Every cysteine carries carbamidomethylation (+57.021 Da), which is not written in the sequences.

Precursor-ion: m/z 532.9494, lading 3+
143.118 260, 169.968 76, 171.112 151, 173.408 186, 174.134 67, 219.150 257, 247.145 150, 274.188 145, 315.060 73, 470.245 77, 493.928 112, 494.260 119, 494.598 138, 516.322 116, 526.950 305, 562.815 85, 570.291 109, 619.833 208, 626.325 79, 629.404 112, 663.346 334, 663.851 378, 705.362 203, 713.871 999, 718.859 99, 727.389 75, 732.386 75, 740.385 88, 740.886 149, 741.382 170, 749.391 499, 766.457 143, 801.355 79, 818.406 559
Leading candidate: VATSNTEQHLIEVR (99%)
PTMs: none; Theoretical neutral mass: 1595.8267 Da; Bonds covered: 9 of 13; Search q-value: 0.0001; Taxon: Ferrimicrobium acidiphilum; Measured neutral mass: 1595.826 Da; Peptide ends: one end was not made by the enzyme; Order not shown by the fragments: T6-Q8, I11-E12, V13-R14
Identified fragments:
ion	m/z
a2	143.118
b2	171.112
y2	274.188
y4	516.322
parent-H2O^3	526.950
y9^2	562.815
y10^2	619.833
y5	629.404
y11^2	663.346
y11^2 13C	663.851
y12-NH3^2	705.362
y12^2	713.871
y13-H2O^2	740.385
y13-NH3^2	740.886
y13-NH3^2 13C	741.382
y13^2	749.391
y6	766.457

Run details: This sample is of Ferrimicrobium acidiphilum DSM 19497 origin. Recorded for this sample: strain: DSM 19497; material: cells. The proteins underwent trypsin digestion. Spectra from Orbitrap Fusion, fragmentation method HCD.